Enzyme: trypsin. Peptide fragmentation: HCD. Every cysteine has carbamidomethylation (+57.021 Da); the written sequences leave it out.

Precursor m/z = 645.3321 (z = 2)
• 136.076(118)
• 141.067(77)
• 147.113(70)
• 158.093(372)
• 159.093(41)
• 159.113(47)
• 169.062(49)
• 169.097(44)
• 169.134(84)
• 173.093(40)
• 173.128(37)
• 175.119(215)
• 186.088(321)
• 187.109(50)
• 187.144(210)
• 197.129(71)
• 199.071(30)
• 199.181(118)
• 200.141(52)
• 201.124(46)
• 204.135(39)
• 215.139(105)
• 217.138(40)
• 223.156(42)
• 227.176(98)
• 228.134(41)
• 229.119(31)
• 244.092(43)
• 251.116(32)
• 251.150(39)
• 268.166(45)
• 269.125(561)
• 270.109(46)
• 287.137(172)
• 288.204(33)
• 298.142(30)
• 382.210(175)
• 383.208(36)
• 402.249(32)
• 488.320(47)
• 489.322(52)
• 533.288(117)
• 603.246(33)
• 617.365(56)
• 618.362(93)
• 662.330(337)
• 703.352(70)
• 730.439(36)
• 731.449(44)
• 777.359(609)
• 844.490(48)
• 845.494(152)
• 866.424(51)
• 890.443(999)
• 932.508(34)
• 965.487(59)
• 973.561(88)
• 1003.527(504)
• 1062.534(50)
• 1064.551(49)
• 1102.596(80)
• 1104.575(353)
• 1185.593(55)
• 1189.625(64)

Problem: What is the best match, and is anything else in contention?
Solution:
#1 NATIIDEMNLR	99%

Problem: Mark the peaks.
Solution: 175.119: y1 +R; 288.204: y2 +L; 402.249: y3 +N; 533.288: y4 +M; 662.330: y5 +E; 777.359: y6 +D; 890.443: y7 +I; 1003.527: y8 +I; 1104.575: y9 +T; 186.088: b2 +NA; 287.137: b3 +T; 169.062: b2-NH3; 269.125: b3-H2O; 270.109: b3-NH3; 382.210: b4-H2O; 158.093: a2; 173.093: int. AT; 187.144: int. TI-CO; 197.129: int. TI-H2O; 199.181: int. II-CO; 200.141: int. NL-CO; 201.124: int. ID-CO; 215.139: int. TI; 227.176: int. II; 228.134: int. NL; 229.119: int. ID

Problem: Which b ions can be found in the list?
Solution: b2 and b3.

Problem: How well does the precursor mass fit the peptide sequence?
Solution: The calculated value is m/z 645.3295, and the resulting error is +4.0 ppm.